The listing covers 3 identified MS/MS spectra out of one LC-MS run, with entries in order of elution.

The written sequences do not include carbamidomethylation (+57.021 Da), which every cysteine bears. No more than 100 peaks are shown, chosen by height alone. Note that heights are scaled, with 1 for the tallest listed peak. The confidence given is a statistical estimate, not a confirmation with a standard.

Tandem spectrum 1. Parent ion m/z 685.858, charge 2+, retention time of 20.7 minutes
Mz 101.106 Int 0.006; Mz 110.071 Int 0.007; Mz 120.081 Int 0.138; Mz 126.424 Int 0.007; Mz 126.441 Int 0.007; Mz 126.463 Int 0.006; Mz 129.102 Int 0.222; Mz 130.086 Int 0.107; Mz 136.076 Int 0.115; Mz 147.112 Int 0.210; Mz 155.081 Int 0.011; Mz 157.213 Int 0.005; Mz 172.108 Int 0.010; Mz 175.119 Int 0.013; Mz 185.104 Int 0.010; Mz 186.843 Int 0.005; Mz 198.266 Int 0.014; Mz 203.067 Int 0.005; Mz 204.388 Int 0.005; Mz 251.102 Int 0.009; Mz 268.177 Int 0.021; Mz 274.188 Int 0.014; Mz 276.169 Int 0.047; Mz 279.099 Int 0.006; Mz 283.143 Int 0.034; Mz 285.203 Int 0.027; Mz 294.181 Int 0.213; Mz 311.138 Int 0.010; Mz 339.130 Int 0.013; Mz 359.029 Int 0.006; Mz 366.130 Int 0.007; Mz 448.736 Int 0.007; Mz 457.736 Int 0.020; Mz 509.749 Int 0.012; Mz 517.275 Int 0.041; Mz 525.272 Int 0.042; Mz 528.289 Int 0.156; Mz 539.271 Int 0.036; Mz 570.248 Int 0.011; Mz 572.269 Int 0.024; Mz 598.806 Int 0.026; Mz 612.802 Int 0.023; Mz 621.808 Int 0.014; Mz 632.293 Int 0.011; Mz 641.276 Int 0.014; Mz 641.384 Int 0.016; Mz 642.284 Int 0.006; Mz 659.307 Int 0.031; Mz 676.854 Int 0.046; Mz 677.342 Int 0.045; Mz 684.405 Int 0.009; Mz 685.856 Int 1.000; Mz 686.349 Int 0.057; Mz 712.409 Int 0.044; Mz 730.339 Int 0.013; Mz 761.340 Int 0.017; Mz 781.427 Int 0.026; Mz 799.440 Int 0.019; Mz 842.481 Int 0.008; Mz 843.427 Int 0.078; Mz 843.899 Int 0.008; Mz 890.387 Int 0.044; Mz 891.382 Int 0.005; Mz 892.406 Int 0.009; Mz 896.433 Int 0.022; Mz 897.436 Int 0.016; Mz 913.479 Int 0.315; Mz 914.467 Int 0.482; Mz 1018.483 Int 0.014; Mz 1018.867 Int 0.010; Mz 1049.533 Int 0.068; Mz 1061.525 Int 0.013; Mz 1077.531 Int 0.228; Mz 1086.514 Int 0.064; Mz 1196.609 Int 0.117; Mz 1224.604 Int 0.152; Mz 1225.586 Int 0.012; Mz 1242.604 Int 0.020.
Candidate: KRGADLASDYFK
Probability correct: 0.99
Runners-up: none found
Fragment assignments: 101.106 [a1], 120.081 [immonium F], 129.102 [y1-H2O], 130.086 [y1-NH3], 136.076 [immonium Y], 147.112 [y1], 203.067 [internal SD], 251.102 [internal DY-CO], 268.177 [b2-NH3], 276.169 [y2-H2O], 279.099 [internal DY], 283.143 [internal YF-CO], 285.203 [b2], 294.181 [y2], 311.138 [internal YF], 366.130 [internal SDY], 448.736 [b9-H2O++], 457.736 [b9++], 528.289 [b5], 539.271 [b10++], 572.269 [y4], 612.802 [b11++], 621.808 [y11++], 659.307 [y5], 676.854 [parent-H2O++], 677.342 [parent-NH3++], 685.856 [parent++], 712.409 [b7], 730.339 [y6], 781.427 [b8-H2O], 799.440 [b8], 843.427 [y7], 914.467 [b9], 1049.533 [a10], 1077.531 [b10], 1086.514 [y10], 1196.609 [a11], 1224.604 [b11], 1225.586 [y11-NH3], 1242.604 [y11]

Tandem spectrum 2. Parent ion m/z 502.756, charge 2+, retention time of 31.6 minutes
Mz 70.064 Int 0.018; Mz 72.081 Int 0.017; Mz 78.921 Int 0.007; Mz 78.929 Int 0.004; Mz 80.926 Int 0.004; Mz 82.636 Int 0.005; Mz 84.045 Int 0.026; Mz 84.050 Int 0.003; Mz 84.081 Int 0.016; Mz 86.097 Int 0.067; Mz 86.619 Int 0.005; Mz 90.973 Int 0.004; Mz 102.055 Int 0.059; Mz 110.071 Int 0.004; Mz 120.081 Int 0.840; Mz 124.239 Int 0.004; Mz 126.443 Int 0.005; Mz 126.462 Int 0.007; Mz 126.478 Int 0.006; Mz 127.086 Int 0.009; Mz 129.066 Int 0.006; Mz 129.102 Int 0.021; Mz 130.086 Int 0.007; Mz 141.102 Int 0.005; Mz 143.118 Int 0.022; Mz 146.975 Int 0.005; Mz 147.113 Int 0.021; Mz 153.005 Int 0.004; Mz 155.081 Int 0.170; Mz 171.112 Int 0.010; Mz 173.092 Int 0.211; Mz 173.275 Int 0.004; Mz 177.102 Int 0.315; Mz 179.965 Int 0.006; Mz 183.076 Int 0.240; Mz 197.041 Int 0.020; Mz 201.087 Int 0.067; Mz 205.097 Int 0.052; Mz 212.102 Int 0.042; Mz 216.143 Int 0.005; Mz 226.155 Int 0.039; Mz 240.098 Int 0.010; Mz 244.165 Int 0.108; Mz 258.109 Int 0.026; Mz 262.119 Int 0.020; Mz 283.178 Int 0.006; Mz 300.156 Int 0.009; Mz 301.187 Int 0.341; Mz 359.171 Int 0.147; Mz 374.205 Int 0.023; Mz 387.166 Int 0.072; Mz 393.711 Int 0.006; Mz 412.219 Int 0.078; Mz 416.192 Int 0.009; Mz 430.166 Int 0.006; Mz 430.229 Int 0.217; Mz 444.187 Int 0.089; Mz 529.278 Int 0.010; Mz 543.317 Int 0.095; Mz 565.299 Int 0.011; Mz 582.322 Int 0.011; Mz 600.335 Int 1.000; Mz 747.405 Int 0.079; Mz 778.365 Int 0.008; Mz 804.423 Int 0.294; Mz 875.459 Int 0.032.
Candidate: EAGFGIEGPK
Probability correct: 0.99
Runners-up: none found
Fragment assignments: 70.064 [immonium P], 84.045 [immonium E-H2O], 84.081 [immonium K-NH3], 86.097 [immonium L/I], 102.055 [a1], 120.081 [immonium F], 127.086 [internal GP-CO], 129.066 [internal AG], 129.102 [y1-H2O], 130.086 [y1-NH3], 143.118 [internal GI-CO], 147.113 [y1], 155.081 [internal GP], 171.112 [internal GI], 173.092 [a2], 177.102 [internal GF-CO], 183.076 [b2-H2O], 201.087 [b2], 205.097 [internal GF], 226.155 [y2-H2O], 240.098 [b3-H2O], 244.165 [y2], 258.109 [b3], 262.119 [internal GFG], 283.178 [y3-H2O], 300.156 [internal GIE], 301.187 [y3], 374.205 [y7++], 387.166 [b4-H2O], 393.711 [y8-H2O++], 412.219 [y4-H2O], 430.229 [y4], 444.187 [b5-H2O], 543.317 [y5], 582.322 [y6-H2O], 600.335 [y6], 747.405 [y7], 804.423 [y8], 875.459 [y9]

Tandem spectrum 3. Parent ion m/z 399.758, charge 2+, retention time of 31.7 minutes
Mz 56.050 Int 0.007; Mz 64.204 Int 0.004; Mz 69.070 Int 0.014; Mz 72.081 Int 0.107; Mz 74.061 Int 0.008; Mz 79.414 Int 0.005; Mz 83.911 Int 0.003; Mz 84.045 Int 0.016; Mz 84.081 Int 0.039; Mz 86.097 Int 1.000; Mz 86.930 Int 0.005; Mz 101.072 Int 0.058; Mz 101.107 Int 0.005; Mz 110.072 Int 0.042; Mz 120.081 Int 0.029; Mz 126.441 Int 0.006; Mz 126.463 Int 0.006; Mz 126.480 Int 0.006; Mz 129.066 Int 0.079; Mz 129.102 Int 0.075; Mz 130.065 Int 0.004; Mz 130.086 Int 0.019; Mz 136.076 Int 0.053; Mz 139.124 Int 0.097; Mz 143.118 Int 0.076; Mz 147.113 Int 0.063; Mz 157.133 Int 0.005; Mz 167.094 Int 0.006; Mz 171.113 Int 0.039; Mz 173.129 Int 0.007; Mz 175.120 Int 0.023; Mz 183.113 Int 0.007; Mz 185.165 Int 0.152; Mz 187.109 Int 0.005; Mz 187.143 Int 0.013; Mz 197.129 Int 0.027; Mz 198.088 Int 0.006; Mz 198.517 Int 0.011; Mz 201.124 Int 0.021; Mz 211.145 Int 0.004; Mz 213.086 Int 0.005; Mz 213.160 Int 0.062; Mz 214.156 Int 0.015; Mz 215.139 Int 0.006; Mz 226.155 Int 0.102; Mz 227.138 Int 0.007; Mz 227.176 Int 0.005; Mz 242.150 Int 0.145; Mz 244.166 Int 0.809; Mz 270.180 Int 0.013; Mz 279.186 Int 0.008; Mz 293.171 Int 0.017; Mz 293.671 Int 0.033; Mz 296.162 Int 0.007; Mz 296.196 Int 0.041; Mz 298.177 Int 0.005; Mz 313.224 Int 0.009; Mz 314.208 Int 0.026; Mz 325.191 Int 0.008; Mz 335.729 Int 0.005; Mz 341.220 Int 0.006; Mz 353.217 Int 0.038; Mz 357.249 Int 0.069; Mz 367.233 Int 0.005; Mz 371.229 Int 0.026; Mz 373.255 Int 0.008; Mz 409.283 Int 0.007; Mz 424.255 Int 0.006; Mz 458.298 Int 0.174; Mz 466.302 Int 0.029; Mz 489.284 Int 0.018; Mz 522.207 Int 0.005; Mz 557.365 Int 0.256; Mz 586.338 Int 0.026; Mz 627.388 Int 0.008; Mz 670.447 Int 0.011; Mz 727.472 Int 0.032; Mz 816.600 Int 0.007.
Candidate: AGIVTIPK
Probability correct: 0.99
Runners-up: none found
Fragment assignments: 72.081 [immonium V], 74.061 [immonium T], 84.081 [immonium K-NH3], 86.097 [immonium L/I], 101.072 [a2], 101.107 [immonium K], 129.066 [b2], 129.102 [y1-H2O], 130.086 [y1-NH3], 143.118 [internal GI-CO], 147.113 [y1], 171.113 [internal GI], 173.129 [internal VT-CO], 183.113 [internal VT-H2O], 185.165 [internal IV-CO], 187.143 [internal TI-CO], 197.129 [internal TI-H2O], 201.124 [internal VT], 211.145 [internal IP], 213.160 [internal IV], 214.156 [a3], 215.139 [internal TI], 226.155 [y2-H2O], 227.138 [y2-NH3], 242.150 [b3], 244.166 [y2], 270.180 [y5-H2O++], 279.186 [y5++], 296.196 [internal IVT-H2O], 313.224 [a4], 314.208 [internal IVT], 335.729 [y6++], 341.220 [b4], 357.249 [y3], 371.229 [internal GIVT], 424.255 [b5-H2O], 458.298 [y4], 557.365 [y5], 670.447 [y6], 727.472 [y7]

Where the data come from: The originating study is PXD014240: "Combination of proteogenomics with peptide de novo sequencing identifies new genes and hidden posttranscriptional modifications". Species: Sordaria macrospora. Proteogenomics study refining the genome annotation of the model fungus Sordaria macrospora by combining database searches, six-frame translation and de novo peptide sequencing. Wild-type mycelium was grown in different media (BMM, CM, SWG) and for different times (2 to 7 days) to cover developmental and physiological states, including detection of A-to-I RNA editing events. Conditions of this sample: strain: R19027 (wild type); genotype: wild type; genome: PRJNA391581; material: mycelium; time: 7 days; medium: BMM liquid medium; method: trypsin digestion, pH 8. The digesting enzyme was trypsin.